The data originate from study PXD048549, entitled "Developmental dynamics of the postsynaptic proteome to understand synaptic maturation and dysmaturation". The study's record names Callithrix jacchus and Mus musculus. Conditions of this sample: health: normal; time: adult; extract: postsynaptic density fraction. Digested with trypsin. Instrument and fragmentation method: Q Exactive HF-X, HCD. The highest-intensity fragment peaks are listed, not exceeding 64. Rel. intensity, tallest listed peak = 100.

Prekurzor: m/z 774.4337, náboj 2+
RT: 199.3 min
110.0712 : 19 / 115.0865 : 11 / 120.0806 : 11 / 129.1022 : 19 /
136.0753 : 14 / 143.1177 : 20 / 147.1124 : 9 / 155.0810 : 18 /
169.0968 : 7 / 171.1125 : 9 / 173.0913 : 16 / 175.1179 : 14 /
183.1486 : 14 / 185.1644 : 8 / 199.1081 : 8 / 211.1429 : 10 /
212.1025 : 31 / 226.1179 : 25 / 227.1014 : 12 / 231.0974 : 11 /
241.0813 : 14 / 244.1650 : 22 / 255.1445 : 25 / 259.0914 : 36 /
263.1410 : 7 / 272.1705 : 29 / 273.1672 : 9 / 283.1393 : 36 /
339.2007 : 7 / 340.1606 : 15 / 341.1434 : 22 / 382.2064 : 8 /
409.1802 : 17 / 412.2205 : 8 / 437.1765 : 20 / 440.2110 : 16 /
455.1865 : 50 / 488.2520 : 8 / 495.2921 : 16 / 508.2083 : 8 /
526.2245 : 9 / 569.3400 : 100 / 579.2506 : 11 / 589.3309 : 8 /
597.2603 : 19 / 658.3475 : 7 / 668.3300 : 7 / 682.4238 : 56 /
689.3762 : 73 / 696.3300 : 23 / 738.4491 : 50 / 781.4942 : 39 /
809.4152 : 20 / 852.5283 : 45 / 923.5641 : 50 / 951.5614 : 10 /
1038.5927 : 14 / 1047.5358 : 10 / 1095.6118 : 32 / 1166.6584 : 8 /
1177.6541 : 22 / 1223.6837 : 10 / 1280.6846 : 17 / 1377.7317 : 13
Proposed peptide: AVPGGAGDAAVLPSLPR
Confidence: 0.99
PTMs: none
Monoisotopic mass: 1546.8467 Da
Precursor mass error: +3.9 ppm
Intensity explained: 57%
Bonds covered: 12 of 16
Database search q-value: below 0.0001
Peak annotations:
175.1179  y_1
272.1705  y_2
569.3400  y_5
682.4238  y_6
781.4942  y_7
852.5283  y_8
923.5641  y_9
1038.5927  y_10
1095.6118  y_11
1166.6584  y_12
1280.6846  y_14
689.3762  y_15++
171.1125  b_2
382.2064  b_5
696.3300  b_9
255.1445  y_2-NH3
143.1177  a_2
668.3300  a_9
155.0810  internal PG
183.1486  internal LP-CO
211.1429  internal LP
212.1025  internal PGG
283.1393  internal PGGA
340.1606  internal PGGAG
455.1865  internal PGGAGD